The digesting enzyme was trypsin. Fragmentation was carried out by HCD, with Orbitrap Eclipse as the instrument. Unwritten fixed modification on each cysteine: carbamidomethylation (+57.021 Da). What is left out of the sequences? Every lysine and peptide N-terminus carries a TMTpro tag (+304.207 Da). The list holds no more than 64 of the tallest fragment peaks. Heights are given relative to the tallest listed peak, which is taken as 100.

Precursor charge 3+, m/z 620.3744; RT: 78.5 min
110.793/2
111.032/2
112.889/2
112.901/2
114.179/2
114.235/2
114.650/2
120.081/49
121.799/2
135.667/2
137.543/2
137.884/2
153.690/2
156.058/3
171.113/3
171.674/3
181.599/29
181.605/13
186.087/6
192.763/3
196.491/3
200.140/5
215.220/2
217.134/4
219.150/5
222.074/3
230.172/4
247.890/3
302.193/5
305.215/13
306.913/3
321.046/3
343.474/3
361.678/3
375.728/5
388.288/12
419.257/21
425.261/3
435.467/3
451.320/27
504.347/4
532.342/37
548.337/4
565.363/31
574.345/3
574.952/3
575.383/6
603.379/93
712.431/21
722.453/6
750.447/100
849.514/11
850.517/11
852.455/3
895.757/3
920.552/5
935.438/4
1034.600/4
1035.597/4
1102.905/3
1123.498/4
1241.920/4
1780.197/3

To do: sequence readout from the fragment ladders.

Neutral mass 1858.101 Da (precursor m/z 620.3744, 3+).

y series, reading in from the C-terminus, initial value water plus a proton (19.018):
y1 451.320: +432.302 = K(+304.21)
y2 565.363: +114.043 = N
y3 712.431: +147.068 = F
Going from the last y ion to the whole peptide (MH+): 1146.68 = residues left unassigned

Beginning at a proton (1.007), read the b ions from the N-terminus:
b1 419.257: +418.250 = N with the terminal +304.21
b2 532.342: +113.085 = L/I
b3 603.379: +71.037 = A
b4 750.447: +147.068 = F
b5 849.514: +99.067 = V
b6 920.552: +71.038 = A
b7 1034.600: +114.048 = N

Between the cleavages of b 1034.600 and y 712.431, by the precursor mass: 113.08 = L/I

Matched peptide: NLAFVANLFNK. Calculated mass: 1858.096 Da. The steps do not tell L from I, so the letters chosen there are not shown by the ladders.

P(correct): 99%
What each peak is:
m/z 451.320: y1
m/z 565.363: y2
m/z 712.431: y3
m/z 419.257: b1
m/z 532.342: b2
m/z 603.379: b3
m/z 750.447: b4
m/z 849.514: b5
m/z 920.552: b6
m/z 1034.600: b7
m/z 548.337: y2-NH3
m/z 504.347: a2
m/z 575.383: a3
m/z 722.453: a4
m/z 171.113: int. VA
m/z 186.087: int. AN
m/z 120.081: imm F
m/z 305.215: cleaved tag
m/z 850.517: b5 isotope
m/z 1035.597: b7 isotope